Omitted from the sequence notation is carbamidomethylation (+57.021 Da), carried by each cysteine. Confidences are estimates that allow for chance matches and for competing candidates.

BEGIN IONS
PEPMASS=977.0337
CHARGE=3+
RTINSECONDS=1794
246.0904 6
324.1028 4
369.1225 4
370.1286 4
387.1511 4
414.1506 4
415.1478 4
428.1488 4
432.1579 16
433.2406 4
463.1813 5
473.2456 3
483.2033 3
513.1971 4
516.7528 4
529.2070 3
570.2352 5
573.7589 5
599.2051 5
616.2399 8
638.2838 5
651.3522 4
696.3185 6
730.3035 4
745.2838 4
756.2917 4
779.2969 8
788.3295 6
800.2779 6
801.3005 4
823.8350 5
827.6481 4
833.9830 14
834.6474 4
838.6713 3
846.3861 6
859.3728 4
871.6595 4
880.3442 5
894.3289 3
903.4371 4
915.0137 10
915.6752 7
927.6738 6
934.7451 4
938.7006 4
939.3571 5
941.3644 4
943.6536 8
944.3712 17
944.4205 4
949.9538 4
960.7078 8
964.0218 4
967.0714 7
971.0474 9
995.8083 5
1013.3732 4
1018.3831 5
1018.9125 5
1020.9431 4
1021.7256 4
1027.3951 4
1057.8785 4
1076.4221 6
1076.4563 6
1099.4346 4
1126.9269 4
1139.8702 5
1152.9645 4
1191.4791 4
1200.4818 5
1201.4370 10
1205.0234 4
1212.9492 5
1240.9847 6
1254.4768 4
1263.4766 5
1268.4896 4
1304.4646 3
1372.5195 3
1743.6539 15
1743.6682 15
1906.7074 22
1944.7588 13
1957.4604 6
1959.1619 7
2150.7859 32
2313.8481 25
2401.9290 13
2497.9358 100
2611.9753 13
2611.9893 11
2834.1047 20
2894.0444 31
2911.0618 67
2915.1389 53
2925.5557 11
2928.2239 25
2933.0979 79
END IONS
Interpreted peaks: 651.3522 y5 | 903.4371 y7 | 573.7589 y9^2 | 638.2838 y10^2 | 1906.7074 y15 | 1018.3831 y16^2 | 2150.7859 y17 | 2313.8481 y18 | 2497.9358 y20 | 2611.9753 y21 | 915.0137 y22^3 | 432.1579 b4 | 529.2070 b5 | 616.2399 b6 | 779.2969 b7 | 894.3289 b8 | 1139.8702 b19^2 | 730.3035 y12-H2O^2 | 823.8350 y14-NH3^2 | 1304.4646 b22-H2O^2 | 944.3712 precursor-H3PO4^3 | 463.1813 int(PSYD)
Candidate peptides:
1) EGMNPSYDEY[+79.9663]ADSDEDQHDAYLER (0.60)
2) EGMNPSYDEYADS[+79.9663]DEDQHDAYLER (0.30)
Protein match: FACT complex subunit SSRP1 (SSRP1, Q08945)
Location: 432-455
Protein's organism: Homo sapiens

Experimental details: Species sampled: Homo sapiens. Sample details: strain: HEK293T; material: cell lysate; extract: TiO2 phosphopeptide enrichment; genotype: GFP only (control). Proteolysis: trypsin.